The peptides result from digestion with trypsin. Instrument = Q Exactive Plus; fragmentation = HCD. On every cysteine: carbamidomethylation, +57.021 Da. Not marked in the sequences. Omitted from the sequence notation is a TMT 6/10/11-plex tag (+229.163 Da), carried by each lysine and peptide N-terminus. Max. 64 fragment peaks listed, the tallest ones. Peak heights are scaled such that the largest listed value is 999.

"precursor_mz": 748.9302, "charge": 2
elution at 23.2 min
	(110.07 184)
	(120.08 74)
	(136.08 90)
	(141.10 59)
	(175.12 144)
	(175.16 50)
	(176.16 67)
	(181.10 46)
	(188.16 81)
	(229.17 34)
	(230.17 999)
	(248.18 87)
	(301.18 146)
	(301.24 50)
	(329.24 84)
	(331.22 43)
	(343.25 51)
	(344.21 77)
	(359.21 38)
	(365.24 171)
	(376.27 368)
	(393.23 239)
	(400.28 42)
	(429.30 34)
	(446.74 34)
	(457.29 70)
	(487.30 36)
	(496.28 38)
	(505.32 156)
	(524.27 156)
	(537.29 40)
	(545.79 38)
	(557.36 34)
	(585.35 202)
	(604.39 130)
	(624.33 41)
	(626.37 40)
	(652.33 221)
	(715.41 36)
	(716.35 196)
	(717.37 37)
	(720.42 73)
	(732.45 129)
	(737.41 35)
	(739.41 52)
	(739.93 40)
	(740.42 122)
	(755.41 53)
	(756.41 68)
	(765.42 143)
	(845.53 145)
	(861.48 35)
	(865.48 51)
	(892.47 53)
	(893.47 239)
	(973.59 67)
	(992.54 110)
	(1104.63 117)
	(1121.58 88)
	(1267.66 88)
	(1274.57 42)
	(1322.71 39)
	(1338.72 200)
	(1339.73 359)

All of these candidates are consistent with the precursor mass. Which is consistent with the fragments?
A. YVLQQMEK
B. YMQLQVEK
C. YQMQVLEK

Selected: B, YMQLQVEK. The b and y ions that match come to 8 for A, 14 for B and 8 for C.

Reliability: 99%
Peak assignments: 230.17: tag ion, 376.27: y1, 393.23: b1, 893.47: b5, 652.33: b3, 365.24: a1, 524.27: b2, 505.32: y2, 845.53: y5, 765.42: b4, 604.39: y3, 732.45: y4, 740.42: p-NH3²⁺, 1104.63: y7, 992.54: b6, 136.08: imm Y, 1121.58: b7, 973.59: y6, 865.48: a5, 624.33: a3, 739.93: p-H2O²⁺, 496.28: a2, 487.30: y2-H2O, 715.41: y4-NH3